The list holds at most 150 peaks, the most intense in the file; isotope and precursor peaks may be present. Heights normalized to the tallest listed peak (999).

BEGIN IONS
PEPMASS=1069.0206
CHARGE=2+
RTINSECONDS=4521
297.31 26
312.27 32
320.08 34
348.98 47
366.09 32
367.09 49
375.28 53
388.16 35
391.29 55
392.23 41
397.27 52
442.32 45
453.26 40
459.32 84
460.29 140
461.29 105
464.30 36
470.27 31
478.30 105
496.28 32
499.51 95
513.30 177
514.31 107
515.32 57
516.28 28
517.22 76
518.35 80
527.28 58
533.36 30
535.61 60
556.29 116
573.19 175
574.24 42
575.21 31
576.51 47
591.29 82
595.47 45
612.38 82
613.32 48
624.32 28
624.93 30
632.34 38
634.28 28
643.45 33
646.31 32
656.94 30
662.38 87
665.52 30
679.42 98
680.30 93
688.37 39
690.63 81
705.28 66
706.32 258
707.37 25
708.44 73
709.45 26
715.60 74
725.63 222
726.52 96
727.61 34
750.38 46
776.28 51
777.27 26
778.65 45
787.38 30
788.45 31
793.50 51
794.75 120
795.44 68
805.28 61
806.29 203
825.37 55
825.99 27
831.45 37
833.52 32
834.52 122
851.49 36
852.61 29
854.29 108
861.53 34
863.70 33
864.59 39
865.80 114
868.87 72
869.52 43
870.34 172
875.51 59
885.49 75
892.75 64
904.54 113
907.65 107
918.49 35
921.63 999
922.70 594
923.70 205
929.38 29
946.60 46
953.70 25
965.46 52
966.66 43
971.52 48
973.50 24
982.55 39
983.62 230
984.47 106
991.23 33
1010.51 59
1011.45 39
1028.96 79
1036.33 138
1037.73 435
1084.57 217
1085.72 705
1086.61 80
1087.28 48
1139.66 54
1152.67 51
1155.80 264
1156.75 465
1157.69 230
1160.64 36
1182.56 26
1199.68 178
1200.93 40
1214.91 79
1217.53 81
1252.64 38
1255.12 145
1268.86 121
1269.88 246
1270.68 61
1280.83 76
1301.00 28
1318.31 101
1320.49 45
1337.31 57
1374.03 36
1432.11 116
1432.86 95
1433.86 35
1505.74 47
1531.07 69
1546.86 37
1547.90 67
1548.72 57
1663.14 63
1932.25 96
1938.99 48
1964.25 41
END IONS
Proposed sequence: (+42.01)-M(+15.99)NSSLDYLAYPVIVSNHR
Confidence: near certain
Runners-up: -
Elemental formula: C94H145N25O30S | Monoisotopic mass: 2136.0310 Da | Mass error: -2.0 ppm | Explained intensity: 32% | Cleavages seen: 12 of 17
Annotated peaks: 312.27 -> y2; 391.29 -> b3; 460.29 -> b4-H2O; 478.30 -> b4; 513.30 -> y4; 573.19 -> b5-H2O; 591.29 -> b5; 595.47 -> y5-NH3; 612.38 -> y5; 688.37 -> b6-H2O; 706.32 -> b6; 707.37 -> b6 isotope; 725.63 -> y6; 726.52 -> y6 isotope; 851.49 -> b7-H2O; 869.52 -> b7; 904.54 -> y8-NH3; 921.63 -> y8; 922.70 -> y8 isotope; 965.46 -> b8-NH3; 982.55 -> b8; 1084.57 -> y9; 1155.80 -> y10; 1199.68 -> b10-NH3; 1268.86 -> y11; 1432.11 -> y12; 1546.86 -> y13

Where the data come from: The biological material was derived from Sus scrofa domesticus. Sample details: strain: Pietrain; material: epididymal spermatozoa; health: mature fertile; fraction: gel band 18; extract: SDS extraction, SDS-PAGE in-gel tryptic digest. The proteins were cleaved with trypsin. Instrument: LTQ Orbitrap Velos (fragmentation by CID). Low-resolution MS/MS; allow 0.5 m/z on fragment masses.